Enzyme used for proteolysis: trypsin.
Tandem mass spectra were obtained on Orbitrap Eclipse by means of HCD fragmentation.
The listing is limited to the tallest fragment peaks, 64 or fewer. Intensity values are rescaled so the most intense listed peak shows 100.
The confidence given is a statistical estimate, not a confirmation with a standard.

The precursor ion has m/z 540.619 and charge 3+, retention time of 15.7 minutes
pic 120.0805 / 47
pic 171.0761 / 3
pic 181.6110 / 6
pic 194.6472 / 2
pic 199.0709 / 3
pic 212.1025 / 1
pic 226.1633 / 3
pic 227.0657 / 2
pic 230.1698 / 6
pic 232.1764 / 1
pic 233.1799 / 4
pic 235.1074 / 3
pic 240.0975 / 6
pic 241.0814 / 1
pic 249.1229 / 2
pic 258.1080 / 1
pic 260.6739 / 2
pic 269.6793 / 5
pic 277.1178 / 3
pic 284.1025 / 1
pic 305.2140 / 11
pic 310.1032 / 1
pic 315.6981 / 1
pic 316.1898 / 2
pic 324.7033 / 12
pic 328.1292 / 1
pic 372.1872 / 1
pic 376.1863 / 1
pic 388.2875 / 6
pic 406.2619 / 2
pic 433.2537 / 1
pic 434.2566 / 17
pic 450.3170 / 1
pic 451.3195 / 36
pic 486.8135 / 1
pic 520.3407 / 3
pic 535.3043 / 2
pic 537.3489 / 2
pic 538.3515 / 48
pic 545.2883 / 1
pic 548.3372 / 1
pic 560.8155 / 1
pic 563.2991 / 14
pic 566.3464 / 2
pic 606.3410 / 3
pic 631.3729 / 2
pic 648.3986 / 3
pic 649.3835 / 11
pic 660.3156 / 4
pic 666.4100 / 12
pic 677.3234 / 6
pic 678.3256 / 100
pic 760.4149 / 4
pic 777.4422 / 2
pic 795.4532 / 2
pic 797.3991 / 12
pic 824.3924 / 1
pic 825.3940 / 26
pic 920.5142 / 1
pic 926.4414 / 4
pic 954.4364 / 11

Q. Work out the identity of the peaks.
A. {"451.3195": "y1+", "226.1633": "y1++", "538.3515": "y2+", "269.6793": "y2++", "666.4100": "y3+", "795.4532": "y4+", "434.2566": "b1+", "563.2991": "b2+", "678.3256": "b3+", "825.3940": "b4+", "954.4364": "b5+", "520.3407": "y2-H2O+", "260.6739": "y2-H2O++", "648.3986": "y3-H2O+", "649.3835": "y3-NH3+", "324.7033": "y3-H2O++", "777.4422": "y4-H2O+", "545.2883": "b2-H2O+", "660.3156": "b3-H2O+", "406.2619": "a1+", "535.3043": "a2+", "797.3991": "a4+", "926.4414": "a5+", "240.0975": "int(EQ-H2O)", "249.1229": "int(FE-CO)", "258.1080": "int(EQ)", "277.1178": "int(FE)", "120.0805": "imm F", "305.2140": "whole tag"}

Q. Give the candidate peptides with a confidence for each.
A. [TMTpro]-EEDFEQSK[TMTpro], probability 0.99

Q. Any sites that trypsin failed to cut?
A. There are none.

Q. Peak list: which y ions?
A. y1, y2, y3 and y4.

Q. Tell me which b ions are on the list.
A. b1, b2, b3, b4 and b5.